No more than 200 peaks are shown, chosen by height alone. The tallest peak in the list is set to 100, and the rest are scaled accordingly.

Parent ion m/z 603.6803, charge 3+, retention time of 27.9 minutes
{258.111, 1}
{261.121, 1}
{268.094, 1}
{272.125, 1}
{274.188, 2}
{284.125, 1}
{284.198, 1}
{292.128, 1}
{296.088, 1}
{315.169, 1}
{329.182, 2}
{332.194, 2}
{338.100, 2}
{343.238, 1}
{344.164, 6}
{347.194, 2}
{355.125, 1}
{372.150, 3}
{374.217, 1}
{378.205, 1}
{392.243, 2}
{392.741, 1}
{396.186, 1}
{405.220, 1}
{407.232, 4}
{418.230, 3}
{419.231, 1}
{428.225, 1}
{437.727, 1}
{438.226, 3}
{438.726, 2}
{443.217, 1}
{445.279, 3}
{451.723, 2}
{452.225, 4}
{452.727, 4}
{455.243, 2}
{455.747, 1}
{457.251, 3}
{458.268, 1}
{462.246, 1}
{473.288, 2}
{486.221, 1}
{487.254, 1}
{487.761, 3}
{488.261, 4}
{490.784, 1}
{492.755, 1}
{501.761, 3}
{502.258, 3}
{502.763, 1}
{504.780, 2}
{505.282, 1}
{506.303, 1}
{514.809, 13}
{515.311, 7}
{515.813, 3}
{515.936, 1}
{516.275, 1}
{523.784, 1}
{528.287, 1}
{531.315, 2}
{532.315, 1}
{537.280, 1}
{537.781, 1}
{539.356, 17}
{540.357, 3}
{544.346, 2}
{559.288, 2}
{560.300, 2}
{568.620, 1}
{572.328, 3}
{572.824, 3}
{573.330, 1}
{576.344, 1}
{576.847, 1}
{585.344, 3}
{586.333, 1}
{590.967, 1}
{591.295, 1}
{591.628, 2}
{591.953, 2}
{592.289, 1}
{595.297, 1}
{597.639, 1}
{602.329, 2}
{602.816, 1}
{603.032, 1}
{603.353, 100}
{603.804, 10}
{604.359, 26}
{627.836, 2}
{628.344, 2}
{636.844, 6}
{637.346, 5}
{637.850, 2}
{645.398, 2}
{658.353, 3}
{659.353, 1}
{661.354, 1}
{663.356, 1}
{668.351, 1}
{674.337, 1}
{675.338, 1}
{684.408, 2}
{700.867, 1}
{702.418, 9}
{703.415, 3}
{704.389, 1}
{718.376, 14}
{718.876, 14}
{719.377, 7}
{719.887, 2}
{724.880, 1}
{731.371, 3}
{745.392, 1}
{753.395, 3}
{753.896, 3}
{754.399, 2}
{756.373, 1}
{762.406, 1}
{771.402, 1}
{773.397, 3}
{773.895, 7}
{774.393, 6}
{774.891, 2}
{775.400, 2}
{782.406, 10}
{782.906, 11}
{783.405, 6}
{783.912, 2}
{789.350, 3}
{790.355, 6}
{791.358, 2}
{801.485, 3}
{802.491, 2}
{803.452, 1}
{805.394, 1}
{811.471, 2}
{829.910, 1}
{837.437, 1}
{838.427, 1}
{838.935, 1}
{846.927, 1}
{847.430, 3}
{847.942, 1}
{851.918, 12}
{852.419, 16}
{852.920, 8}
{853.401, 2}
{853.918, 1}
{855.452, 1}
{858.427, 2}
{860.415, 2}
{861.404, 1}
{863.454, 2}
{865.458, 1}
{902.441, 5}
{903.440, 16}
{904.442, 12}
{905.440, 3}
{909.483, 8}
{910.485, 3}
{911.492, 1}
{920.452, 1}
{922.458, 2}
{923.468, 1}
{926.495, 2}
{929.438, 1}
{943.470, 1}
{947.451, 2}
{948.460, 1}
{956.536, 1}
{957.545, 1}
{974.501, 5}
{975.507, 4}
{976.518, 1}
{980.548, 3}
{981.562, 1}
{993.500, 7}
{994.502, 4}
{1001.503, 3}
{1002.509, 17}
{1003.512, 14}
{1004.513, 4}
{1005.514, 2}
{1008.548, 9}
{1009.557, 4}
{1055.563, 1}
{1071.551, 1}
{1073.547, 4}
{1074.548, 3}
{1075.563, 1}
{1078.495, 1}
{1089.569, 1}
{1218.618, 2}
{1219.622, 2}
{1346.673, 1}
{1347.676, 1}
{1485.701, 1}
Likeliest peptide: DSSLRVPPGVVGTVINAK (very likely)
Calculated monoisotopic mass: 1808.0156 Da; Explained intensity: 10%; Bond coverage: 10 of 17; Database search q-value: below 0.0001; Taxon: Myxococcus xanthus; Neutral mass: 1808.019 Da
Peak labels: 332.194 is y3 +NAK, 445.279 is y4 +I, 544.346 is y5 +V, 645.398 is y6 +T, 702.418 is y7 +G, 801.485 is y8 +V, 576.344 is y12²⁺, 559.288 is b5, 658.353 is b6 +V, 378.205 is b7²⁺ +P, 909.483 is b9 +PG, 455.243 is b9²⁺, 1008.548 is b10 +V, 504.780 is b10²⁺, 315.169 is y3-NH3, 684.408 is y7-H2O, 392.243 is y8-H2O²⁺, 455.747 is b9²⁺ iso1, 505.282 is b10²⁺ iso1, 576.847 is y12²⁺ iso1, 659.353 is b6 iso1, 703.415 is y7 iso1, 802.491 is y8 iso1, 910.485 is b9 iso1, 911.492 is b9 iso2, 1009.557 is b10 iso1
Probably co-isolated: NEQYEDLRDIIAEAK (3+), giving 347.194 is y3, 372.150 is b3, 418.230 is y4, 531.315 is y5

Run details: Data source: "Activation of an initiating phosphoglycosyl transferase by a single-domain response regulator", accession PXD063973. Biological source: Myxococcus xanthus DK 1622. Sample details: strain: DK1622 background; material: cells. Proteins were proteolysed with trypsin. Setup: Orbitrap Exploris 480, HCD.